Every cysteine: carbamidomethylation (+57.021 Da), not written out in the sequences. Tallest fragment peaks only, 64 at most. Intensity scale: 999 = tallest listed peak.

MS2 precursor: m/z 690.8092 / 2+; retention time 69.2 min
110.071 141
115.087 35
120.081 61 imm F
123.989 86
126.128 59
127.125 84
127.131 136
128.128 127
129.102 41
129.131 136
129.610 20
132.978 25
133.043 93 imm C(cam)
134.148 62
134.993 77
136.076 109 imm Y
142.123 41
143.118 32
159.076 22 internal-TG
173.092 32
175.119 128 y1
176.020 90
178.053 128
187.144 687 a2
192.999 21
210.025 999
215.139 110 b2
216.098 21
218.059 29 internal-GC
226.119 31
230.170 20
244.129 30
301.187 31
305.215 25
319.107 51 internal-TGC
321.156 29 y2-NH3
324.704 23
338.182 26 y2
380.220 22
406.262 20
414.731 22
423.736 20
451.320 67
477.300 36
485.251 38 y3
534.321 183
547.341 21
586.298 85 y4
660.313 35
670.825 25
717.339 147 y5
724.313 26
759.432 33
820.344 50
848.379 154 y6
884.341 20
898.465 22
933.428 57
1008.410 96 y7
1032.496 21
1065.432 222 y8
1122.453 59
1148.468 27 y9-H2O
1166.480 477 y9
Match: TITGCMMTFYR
Confidence: very high, 99%
Modified residues: only the fixed ones
Elemental formula: C59H93N15O17S3
Mass error: +0.2 ppm
Explained intensity: 44%
Backbone bonds with an ion: 9 of 10
Species: Mus musculus

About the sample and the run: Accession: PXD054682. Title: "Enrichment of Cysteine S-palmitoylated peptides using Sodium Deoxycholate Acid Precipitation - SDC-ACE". The study's record names Acyrthosiphon pisum and Mus musculus. Conditions of this sample: material: tissue membrane protein fraction (pooled TMT mix of six tissues); tmt channels: kidney, heart, brain, liver, brown adipose tissue, white adipose tissue (2 replicates each), tissue mixture; extract: SDC-ACE enriched de-palmitoylated peptides; method: TMTpro labelling, high pH RP fractionation, Orbitrap Exploris 480, HCD; fraction: high pH fraction 02. Protein digestion was performed with trypsin. How were the ions fragmented? By HCD.